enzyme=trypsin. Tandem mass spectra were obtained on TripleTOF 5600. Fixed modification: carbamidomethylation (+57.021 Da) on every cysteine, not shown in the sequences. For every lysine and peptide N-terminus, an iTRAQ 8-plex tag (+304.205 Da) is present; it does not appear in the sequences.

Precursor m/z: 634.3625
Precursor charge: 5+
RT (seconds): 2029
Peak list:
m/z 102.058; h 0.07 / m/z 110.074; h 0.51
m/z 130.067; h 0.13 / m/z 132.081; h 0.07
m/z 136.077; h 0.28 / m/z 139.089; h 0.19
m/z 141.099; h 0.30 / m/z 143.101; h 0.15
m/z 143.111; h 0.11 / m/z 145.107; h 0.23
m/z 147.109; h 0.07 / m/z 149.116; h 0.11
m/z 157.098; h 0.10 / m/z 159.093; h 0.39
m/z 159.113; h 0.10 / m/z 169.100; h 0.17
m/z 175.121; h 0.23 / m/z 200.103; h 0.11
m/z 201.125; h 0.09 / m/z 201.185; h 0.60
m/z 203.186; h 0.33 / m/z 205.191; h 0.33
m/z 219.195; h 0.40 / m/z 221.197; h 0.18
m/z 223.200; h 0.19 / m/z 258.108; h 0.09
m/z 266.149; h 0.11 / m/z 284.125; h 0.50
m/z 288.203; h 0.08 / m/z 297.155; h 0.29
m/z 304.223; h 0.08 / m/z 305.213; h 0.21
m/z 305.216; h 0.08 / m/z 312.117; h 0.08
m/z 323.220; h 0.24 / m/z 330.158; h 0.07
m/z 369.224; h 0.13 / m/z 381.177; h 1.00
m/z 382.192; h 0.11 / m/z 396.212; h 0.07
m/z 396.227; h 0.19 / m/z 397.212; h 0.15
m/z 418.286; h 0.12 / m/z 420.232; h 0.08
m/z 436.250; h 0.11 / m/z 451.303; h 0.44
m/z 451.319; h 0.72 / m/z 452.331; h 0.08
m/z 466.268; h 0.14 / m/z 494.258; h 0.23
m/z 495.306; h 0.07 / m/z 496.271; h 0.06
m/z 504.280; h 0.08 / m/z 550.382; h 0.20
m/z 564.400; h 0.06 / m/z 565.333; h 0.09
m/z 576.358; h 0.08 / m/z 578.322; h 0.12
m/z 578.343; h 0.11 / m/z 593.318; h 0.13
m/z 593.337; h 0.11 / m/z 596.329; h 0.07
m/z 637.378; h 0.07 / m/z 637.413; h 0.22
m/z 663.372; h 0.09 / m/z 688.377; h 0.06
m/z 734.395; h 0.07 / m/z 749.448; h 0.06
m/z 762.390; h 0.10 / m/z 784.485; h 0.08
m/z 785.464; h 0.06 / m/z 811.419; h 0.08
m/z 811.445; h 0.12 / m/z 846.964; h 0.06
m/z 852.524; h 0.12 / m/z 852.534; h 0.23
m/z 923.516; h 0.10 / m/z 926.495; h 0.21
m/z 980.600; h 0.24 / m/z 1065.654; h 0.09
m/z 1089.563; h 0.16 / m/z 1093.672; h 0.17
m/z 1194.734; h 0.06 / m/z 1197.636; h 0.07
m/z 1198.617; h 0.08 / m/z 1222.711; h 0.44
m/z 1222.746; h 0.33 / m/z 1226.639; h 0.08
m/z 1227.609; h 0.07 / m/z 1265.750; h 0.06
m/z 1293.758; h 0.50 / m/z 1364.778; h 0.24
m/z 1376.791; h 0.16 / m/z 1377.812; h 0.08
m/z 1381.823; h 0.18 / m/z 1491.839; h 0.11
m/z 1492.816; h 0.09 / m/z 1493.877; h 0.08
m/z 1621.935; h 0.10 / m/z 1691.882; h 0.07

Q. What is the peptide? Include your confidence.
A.
1. KDQLEAAQEAVPPADIVFSVK - confident

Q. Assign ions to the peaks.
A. 305.213 intact tag; 451.319 y1; 550.382 y2; 637.413 y3; 784.485 y4; 811.445 b9(2+); 846.964 b10(2+); 852.534 b2; 980.600 b3; 1093.672 b4; 1222.711 b5; 1265.750 a6; 1293.758 b6; 1364.778 b7; 1376.791 y10